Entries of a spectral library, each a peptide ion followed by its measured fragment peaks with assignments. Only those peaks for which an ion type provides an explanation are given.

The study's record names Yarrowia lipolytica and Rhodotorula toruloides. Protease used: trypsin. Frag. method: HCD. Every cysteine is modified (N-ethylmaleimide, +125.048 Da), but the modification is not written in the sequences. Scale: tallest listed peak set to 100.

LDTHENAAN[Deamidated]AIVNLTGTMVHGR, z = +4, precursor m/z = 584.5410
200.138 Th, 24 (int. NL-CO)
214.117 Th, 24 (int. VN)
228.132 Th, 12 (int. NL)
232.140 Th, 13 (y2)
258.106 Th, 8 (int. AAN[Deamidated])
300.155 Th, 10 (y5++)
327.202 Th, 12 (int. IVN)
369.197 Th, 24 (y3)
379.190 Th, 11 (y7++)
391.176 Th, 10 (b7++)
429.714 Th, 36 (y8++)
468.266 Th, 22 (y4)
484.209 Th, 47 (b9++)
486.257 Th, 29 (y9++)
510.720 Th, 7 (b10-H2O++)
519.726 Th, 24 (b10++)
534.273 Th, 10 (y10-H2O++)
534.767 Th, 10 (y10-NH3++)
543.279 Th, 53 (y10++)
556.270 Th, 24 (y21++++)
576.272 Th, 8 (b11++)
592.813 Th, 82 (y11++)
599.305 Th, 19 (y5)
649.355 Th, 18 (y12++)
700.356 Th, 15 (y6)
742.385 Th, 21 (y14++)
757.375 Th, 55 (y7)
781.345 Th, 36 (b7)
852.383 Th, 14 (b8)
858.421 Th, 82 (y8)
967.408 Th, 37 (b9)
971.505 Th, 21 (y9)
1021.423 Th, 9 (b10-NH3)
1038.445 Th, 100 (b10)
1085.546 Th, 18 (y10)
1151.533 Th, 29 (b11)
Probability: 0.99

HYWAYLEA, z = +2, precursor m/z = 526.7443
110.070 Th, 15 (imm H)
136.075 Th, 35 (imm Y)
201.086 Th, 58 (y2-H2O)
215.138 Th, 12 (int. LE-CO)
219.097 Th, 8 (y2)
243.133 Th, 18 (int. LE)
301.129 Th, 16 (b2)
332.182 Th, 5 (y3)
487.212 Th, 6 (b3)
558.245 Th, 47 (b4)
693.314 Th, 15 (a5)
721.308 Th, 100 (b5)
806.397 Th, 16 (a6)
834.390 Th, 70 (b6)
963.438 Th, 11 (b7)
Probability: 0.98

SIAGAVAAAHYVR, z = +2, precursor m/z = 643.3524
171.111 Th, 11 (int. AV)
173.127 Th, 69 (a2)
175.117 Th, 8 (y1)
200.102 Th, 8 (int. AGA)
201.122 Th, 32 (b2)
254.148 Th, 4 (b3-H2O)
272.159 Th, 9 (b3)
274.186 Th, 5 (y2)
299.171 Th, 6 (int. AGAV)
311.170 Th, 12 (b4-H2O)
329.180 Th, 7 (b4)
372.223 Th, 9 (a5)
382.207 Th, 25 (b5-H2O)
394.213 Th, 6 (y7++)
400.217 Th, 13 (b5)
437.250 Th, 10 (y3)
443.747 Th, 11 (y8++)
479.265 Th, 6 (y9++)
481.275 Th, 9 (b6-H2O)
499.285 Th, 5 (b6)
507.776 Th, 20 (y10++)
543.295 Th, 62 (y11++)
552.313 Th, 5 (b7-H2O)
574.308 Th, 17 (y4)
634.839 Th, 7 (p-NH3++)
645.345 Th, 26 (y5)
716.382 Th, 46 (y6)
787.418 Th, 100 (y7)
886.487 Th, 60 (y8)
957.523 Th, 16 (y9)
1014.544 Th, 44 (y10)
1085.581 Th, 66 (y11)
Probability: 0.99

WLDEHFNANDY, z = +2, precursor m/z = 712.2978
136.075 Th, 93 (imm Y)
159.090 Th, 88 (imm W)
182.080 Th, 41 (y1)
272.175 Th, 100 (a2)
279.096 Th, 15 (y2-H2O)
297.107 Th, 61 (y2)
300.169 Th, 27 (b2)
498.713 Th, 13 (b8-NH3++)
507.224 Th, 13 (b8++)
613.245 Th, 38 (b10-NH3++)
621.761 Th, 40 (b10++)
653.304 Th, 16 (a5)
681.291 Th, 43 (b5)
703.781 Th, 13 (p-NH3++)
828.354 Th, 25 (b6)
925.379 Th, 28 (b7-NH3)
942.405 Th, 34 (b7)
996.417 Th, 30 (b8-NH3)
1013.444 Th, 53 (b8)
1107.399 Th, 33 (y9-NH3)
1127.488 Th, 35 (b9)
1225.491 Th, 26 (b10-NH3)
1242.514 Th, 56 (b10)
Probability: 0.99

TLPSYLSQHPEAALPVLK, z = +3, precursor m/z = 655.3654
110.071 Th, 4 (imm H)
129.102 Th, 3 (y1-H2O)
136.075 Th, 6 (imm Y)
147.112 Th, 6 (y1)
157.096 Th, 4 (int. PS-CO)
185.091 Th, 4 (int. PS)
187.143 Th, 32 (a2)
197.127 Th, 3 (b2-H2O)
201.123 Th, 3 (int. LS)
215.138 Th, 8 (b2)
260.196 Th, 3 (y2)
298.140 Th, 3 (int. PEA)
330.143 Th, 3 (int. PSY-H2O)
348.155 Th, 3 (int. PSY)
456.316 Th, 6 (y4)
469.288 Th, 6 (y9++)
583.989 Th, 100 (y16+++)
645.362 Th, 6 (y12++)
701.902 Th, 10 (y13++)
783.436 Th, 18 (y14++)
826.952 Th, 26 (y15++)
875.478 Th, 65 (y16++)
937.565 Th, 14 (y9)
1074.631 Th, 3 (y10)
1289.723 Th, 2 (y12)
Probability: 0.99